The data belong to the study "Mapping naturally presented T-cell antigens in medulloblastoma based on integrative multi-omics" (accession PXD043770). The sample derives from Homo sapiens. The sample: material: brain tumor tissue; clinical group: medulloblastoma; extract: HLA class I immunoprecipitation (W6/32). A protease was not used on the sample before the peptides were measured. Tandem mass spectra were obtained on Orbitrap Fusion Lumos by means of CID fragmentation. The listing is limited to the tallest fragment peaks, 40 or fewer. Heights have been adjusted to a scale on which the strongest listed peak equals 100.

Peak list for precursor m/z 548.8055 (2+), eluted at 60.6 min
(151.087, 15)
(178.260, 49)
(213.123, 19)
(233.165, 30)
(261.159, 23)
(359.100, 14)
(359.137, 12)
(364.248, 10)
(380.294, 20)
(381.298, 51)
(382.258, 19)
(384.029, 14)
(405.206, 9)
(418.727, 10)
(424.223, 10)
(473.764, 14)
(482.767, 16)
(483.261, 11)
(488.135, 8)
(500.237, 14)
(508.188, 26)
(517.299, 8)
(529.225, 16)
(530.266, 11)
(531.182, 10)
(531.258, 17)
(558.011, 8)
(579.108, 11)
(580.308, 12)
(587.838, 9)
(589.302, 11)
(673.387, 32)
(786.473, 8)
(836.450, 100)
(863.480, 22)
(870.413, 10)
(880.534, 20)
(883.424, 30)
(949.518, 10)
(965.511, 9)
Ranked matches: {"FLYGVQEKL": "99%"}
Formula: C53H81N11O14
Monoisotopic mass: 1095.5964 Da
Precursor mass error: +0.0 ppm
Share of listed intensity explained: 34%
Bonds covered: 5 of 8
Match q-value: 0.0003
Protein match: Apoptosis-stimulating of p53 protein 1 (PPP1R13B, Q96KQ4)
Location: 1008-1016
Organism: Homo sapiens
Observed mass: 1095.596 Da
Identified fragments:
(151.087, 15) = ?
(178.260, 49) = ?
(213.123, 19) = ?
(233.165, 30) = a2
(261.159, 23) = b2
(359.100, 14) = ?
(359.137, 12) = ?
(364.248, 10) = ?
(380.294, 20) = ?
(381.298, 51) = ?
(382.258, 19) = ?
(384.029, 14) = ?
(405.206, 9) = ?
(418.727, 10) = y7²⁺
(424.223, 10) = b3
(473.764, 14) = ?
(482.767, 16) = ?
(483.261, 11) = b8²⁺
(488.135, 8) = ?
(500.237, 14) = ?
(508.188, 26) = ?
(517.299, 8) = y4
(529.225, 16) = ?
(530.266, 11) = ?
(531.182, 10) = ?
(531.258, 17) = ?
(558.011, 8) = ?
(579.108, 11) = ?
(580.308, 12) = b5
(587.838, 9) = ?
(589.302, 11) = ?
(673.387, 32) = y6
(786.473, 8) = ?
(836.450, 100) = y7
(863.480, 22) = ?
(870.413, 10) = ?
(880.534, 20) = ?
(883.424, 30) = ?
(949.518, 10) = y8
(965.511, 9) = b8